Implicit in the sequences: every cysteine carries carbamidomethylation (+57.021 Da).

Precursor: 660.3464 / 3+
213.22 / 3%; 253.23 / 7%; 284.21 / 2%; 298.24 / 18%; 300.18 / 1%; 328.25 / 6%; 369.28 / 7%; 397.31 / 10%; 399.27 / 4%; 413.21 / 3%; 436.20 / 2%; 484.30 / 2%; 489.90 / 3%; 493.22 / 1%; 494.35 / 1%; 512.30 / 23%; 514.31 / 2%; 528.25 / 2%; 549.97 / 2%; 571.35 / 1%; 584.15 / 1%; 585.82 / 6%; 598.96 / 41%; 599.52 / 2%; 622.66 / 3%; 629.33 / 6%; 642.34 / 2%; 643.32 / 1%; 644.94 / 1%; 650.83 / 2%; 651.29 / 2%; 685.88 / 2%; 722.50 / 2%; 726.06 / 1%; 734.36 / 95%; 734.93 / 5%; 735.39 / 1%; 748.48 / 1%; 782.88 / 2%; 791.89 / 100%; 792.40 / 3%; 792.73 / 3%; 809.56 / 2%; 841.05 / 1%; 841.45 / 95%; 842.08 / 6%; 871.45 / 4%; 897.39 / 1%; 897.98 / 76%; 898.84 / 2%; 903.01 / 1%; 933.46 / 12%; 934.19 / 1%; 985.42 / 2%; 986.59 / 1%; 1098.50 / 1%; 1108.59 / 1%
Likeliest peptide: LAIVDPLSGNQPLFSHDR
Estimated confidence: near certain
Next best: nothing close
PTMs: none
Elemental formula: C88H139N25O27
Calculated monoisotopic mass: 1978.0272 Da
Share of listed intensity explained: 85%
Bonds covered: 8 of 17
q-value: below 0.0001
Source protein: asparagine synthase (glutamine-hydrolyzing) (AB1Y20_021799, A0AB34JMG7)
Assigned peaks: y7+ 871.45; y7++ 436.20; y10++ 585.82; y11++ 629.33; y13++ 734.36; y14++ 791.89; y15++ 841.45; y16++ 897.98; y16+++ 598.96; y17++ 933.46; b3+ 298.24; b4+ 397.31; b5+ 512.30; b8+ 809.56; b13-H2O++ 650.83; a4+ 369.28

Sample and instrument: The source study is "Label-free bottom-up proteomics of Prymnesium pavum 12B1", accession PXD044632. organism=Prymnesium parvum. Bottom-up label-free proteomics of the haptophyte alga Prymnesium parvum strain 12B1, aimed at finding tryptic peptides that confirm expression of the putative giant PKZILLA polyketide synthase proteins. One cell pellet was digested and injected three times as technical replicates. Conditions of this sample: strain: 12B1; material: lyophilized cell pellet; extract: tryptic peptides (urea/SDS lysate). Digestion was done with trypsin. Setup: Orbitrap Fusion, CID. Fragments were measured at unit resolution, so match them within 0.5 m/z.